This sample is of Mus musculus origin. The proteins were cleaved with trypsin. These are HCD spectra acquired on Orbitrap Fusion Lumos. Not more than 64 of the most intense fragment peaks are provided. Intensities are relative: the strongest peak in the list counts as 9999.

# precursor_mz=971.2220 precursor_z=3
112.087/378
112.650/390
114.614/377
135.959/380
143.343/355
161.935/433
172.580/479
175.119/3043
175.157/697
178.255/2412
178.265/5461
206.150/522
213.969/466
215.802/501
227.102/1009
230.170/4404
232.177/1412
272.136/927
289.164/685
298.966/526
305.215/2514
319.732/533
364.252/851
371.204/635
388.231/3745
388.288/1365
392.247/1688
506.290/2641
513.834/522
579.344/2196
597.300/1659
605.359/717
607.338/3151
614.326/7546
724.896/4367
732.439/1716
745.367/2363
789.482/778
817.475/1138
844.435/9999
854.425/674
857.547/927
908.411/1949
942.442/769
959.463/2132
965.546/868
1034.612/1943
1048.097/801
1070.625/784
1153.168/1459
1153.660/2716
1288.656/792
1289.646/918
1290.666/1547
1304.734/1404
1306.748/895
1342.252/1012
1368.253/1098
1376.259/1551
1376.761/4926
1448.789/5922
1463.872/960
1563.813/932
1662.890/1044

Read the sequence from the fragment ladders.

The precursor's neutral mass is 2910.644 Da, given m/z 971.2220 and charge 3+.

y series read C-terminus first; origin at water plus a proton (19.018):
y1 175.119: +156.101 = R
y2 289.164: +114.045 = N
y3 388.231: +99.067 = V
y5 614.326: +226.095 = maybe E + P; order not shown
y6 745.367: +131.041 = M
y7 844.435: +99.068 = V
y8 959.463: +115.028 = D
y10 1448.789: +489.326 = maybe G + K(+304.21); order not shown
y11 1563.813: +115.024 = D
y12 1662.890: +99.077 = V
MH+ exceeds the last y ion by 1248.76, corresponding to an unassigned stretch

b ladder from the N-terminus, baseline proton = 1.007:
b1 392.247: +391.240 = S with the terminal +304.21
b2 506.290: +114.043 = N
b3 607.338: +101.048 = T
b5 817.475: +210.137 = maybe L/I + P; order not shown
b? 1463.872: +646.397 = an unassigned stretch

Given the precursor mass, the b ion at 817.475 and the y ion at 1662.890 break bonds that are 432.29 apart: K(+304.21)

From these steps alone: [TMTpro]-SNT[210.137 Da]K[TMTpro]VD[489.326 Da]DVM[226.095 Da]VNR.

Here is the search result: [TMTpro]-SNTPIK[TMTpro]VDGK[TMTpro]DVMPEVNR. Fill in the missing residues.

210.137: PI, 210.137 by calculation
489.326: GK[TMTpro], 489.324 by calculation
226.095: PE, 226.095 by calculation
Peptide mass: 2910.642 Da (calculated).

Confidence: 99%
Assignments: immonium R-NH3 112.087, y1 175.119, int PE 227.102, y2-NH3 272.136, y2 289.164, intact tag 305.215, a1 364.252, y3-NH3 371.204, y3 388.231, b1 392.247, b2 506.290, a3 579.344, y5-NH3 597.300, int DGK[TMTpro] 605.359, b3 607.338, y5 614.326, y10²⁺ 724.896, b8²⁺ 732.439, y6 745.367, a5 789.482, b5 817.475, y7 844.435, int PIK[TMTpro]VD 857.547, y8-NH3 942.442, y8 959.463, p-NH3³⁺ 965.546, b11²⁺ 1034.612, y13²⁺ 1048.097, y15²⁺ 1153.168, y15²⁺+i 1153.660, y10 1448.789, b8 1463.872, y11 1563.813, y12 1662.890